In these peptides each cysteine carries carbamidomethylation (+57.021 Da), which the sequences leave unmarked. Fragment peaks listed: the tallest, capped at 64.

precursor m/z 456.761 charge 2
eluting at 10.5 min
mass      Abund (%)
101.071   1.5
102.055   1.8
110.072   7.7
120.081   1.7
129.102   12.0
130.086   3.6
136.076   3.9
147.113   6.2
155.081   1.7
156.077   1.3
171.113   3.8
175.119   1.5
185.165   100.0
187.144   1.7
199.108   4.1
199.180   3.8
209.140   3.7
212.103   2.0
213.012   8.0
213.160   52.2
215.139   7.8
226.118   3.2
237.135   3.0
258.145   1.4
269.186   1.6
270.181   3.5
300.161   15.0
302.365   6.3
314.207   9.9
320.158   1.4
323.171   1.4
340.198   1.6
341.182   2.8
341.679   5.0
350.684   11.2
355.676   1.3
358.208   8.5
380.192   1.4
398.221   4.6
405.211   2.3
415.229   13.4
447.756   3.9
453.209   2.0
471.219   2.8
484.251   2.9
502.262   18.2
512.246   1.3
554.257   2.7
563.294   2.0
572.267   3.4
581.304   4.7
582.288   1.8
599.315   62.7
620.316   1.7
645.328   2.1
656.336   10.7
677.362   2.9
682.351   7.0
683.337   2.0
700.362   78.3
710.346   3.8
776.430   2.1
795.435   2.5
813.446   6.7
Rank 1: VITPSGPNK (firm, 99%)
Mods: none; Elemental formula: C40H69N11O13; Matched intensity: 83%; Backbone bonds with an ion: 7 of 8
Peak annotations:
y1: 147.113
y3: 358.208
y4: 415.229
y5: 502.262
y6: 599.315
y6++: 300.161
y7: 700.362
y7++: 350.684
y8: 813.446
b2: 213.160
b3: 314.207
y1-H2O: 129.102
y1-NH3: 130.086
y3-H2O: 340.198
y3-NH3: 341.182
y5-H2O: 484.251
y6-H2O: 581.304
y6-NH3: 582.288
y7-H2O: 682.351
y7-NH3: 683.337
y7-H2O++: 341.679
y8-H2O: 795.435
y8-H2O++: 398.221
a2: 185.165
p-H2O++: 447.756
internal GP: 155.081
internal TP-CO: 171.113
internal IT-CO: 187.144
internal TP: 199.108
internal PN: 212.103
internal IT: 215.139
internal PSGPN: 453.209

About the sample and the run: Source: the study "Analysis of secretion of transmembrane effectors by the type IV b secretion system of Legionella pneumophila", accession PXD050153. This one is from Legionella pneumophila. Enzymatic digestion was performed using trypsin. Mass spectrometer Q Exactive, fragmentation HCD.